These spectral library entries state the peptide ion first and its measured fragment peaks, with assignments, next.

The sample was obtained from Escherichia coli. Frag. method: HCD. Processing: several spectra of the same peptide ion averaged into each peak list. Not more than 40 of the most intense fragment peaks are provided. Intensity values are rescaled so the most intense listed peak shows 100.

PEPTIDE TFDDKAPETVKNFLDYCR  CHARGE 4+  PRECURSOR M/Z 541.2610
```
#1 (173.129 16) TV-28 internal
#2 (175.119 22) y1
#3 (176.107 10)
#4 (185.165 18)
#5 (199.108 11) PE-28 internal
#6 (200.139 14) KA internal
#7 (201.124 9) TV internal
#8 (203.002 10)
#9 (203.066 12)
#10 (213.160 9)
#11 (215.139 12)
#12 (221.128 100) a2
#13 (226.118 12)
#14 (227.102 19) PE internal
#15 (244.129 14) DK internal
#16 (249.123 10) b2
#17 (255.145 11)
#18 (270.181 21)
#19 (288.204 14)
#20 (328.151 14) PET internal
#21 (361.720 17)
#22 (412.182 15)
#23 (430.194 20) DDKA internal
#24 (441.192 41) y3
#25 (498.340 16)
#26 (535.630 12)
#27 (556.219 48) y4
#28 (585.376 56)
#29 (589.831 12)
#30 (653.881 18)
#31 (669.300 26) y5
#32 (712.437 40)
#33 (722.435 24)
#34 (742.864 23) y12^2+
#35 (816.369 27) y6
#36 (835.519 10)
#37 (871.529 12)
#38 (900.466 10)
#39 (930.415 44) y7
#40 (1058.513 22) y8
```
Posterior probability: 0.99

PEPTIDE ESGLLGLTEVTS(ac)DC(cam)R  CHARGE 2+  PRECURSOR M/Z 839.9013
```
#1 (120.081 10)
#2 (124.496 8)
#3 (124.521 10)
#4 (136.076 8)
#5 (143.118 10)
#6 (175.119 15) y1
#7 (181.061 15)
#8 (199.071 6) b2-18
#9 (210.087 11)
#10 (215.139 7) LT internal
#11 (243.134 7)
#12 (256.093 17) b3-18
#13 (258.145 17) SGL internal
#14 (274.103 37) b3
#15 (301.779 19)
#16 (335.149 58) y2
#17 (341.182 32)
#18 (342.165 6)
#19 (359.192 27) a4
#20 (369.177 24) b4-18
#21 (371.229 6) SGLL internal
#22 (387.187 25) b4
#23 (454.266 4)
#24 (455.249 8)
#25 (472.276 9) a5
#26 (482.260 11) b5-18
#27 (500.271 6) b5
#28 (529.298 5) a6
#29 (539.282 16) b6-18
#30 (557.293 7) b6
#31 (579.218 9) y4
#32 (680.266 26) y5
#33 (779.334 24) y6
#34 (908.377 26) y7
#35 (1009.425 69) y8
#36 (1119.507 4)
#37 (1122.508 21) y9
#38 (1161.519 5) y10-18
#39 (1179.531 100) y10
#40 (1292.614 36) y11
```
Posterior probability: 0.99

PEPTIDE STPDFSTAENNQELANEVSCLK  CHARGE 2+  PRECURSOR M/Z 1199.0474
```
#1 (175.119 7)
#2 (189.087 10) b2
#3 (213.087 100) PD internal
#4 (230.113 14)
#5 (260.197 13) y2
#6 (332.160 20)
#7 (360.156 65) PDF internal
#8 (363.207 13) y3
#9 (429.177 23) AENN internal
#10 (447.186 24) PDFS internal
#11 (450.238 83) y4
#12 (512.214 25)
#13 (530.224 24) b5-18
#14 (549.308 34) y5
#15 (678.353 22) y6
#16 (792.391 49) y7
#17 (863.430 66) y8
#18 (976.515 32) y9
#19 (1105.001 11) y20^2+
#20 (1105.538 45)
#21 (1347.651 24) y12
#22 (1461.700 37) y13
#23 (1590.746 37) y14
#24 (1661.782 42) y15
#25 (1762.839 27) y16
#26 (1763.870 27) y16 isotope
#27 (1849.868 22) y17
```
Posterior probability: 0.99

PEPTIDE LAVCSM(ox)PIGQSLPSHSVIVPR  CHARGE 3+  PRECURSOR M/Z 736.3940
```
#1 (175.120 12) y1
#2 (185.130 13) b2
#3 (227.104 14)
#4 (253.069 11)
#5 (272.173 19) y2
#6 (287.058 28)
#7 (319.030 9)
#8 (333.191 18)
#9 (344.184 57)
#10 (371.243 9) y3
#11 (496.292 31) y9^2+
#12 (543.330 34)
#13 (574.151 12)
#14 (588.308 36)
#15 (663.299 14)
#16 (670.427 16) y6
#17 (671.392 12)
#18 (688.891 23) y13^2+
#19 (753.717 12)
#20 (758.415 14)
#21 (786.417 71)
#22 (793.960 63) y15^2+
#23 (800.433 10)
#24 (815.404 9)
#25 (815.525 16)
#26 (849.380 28)
#27 (857.344 17)
#28 (887.468 16)
#29 (899.502 17)
#30 (962.465 21)
#31 (963.481 9)
#32 (991.328 11)
#33 (991.573 100) y9
#34 (1001.507 10)
#35 (1012.587 10)
#36 (1125.530 27)
#37 (1191.696 13) y11
#38 (1198.652 20)
#39 (1229.598 11)
#40 (1327.698 9)
```
Posterior probability: 0.99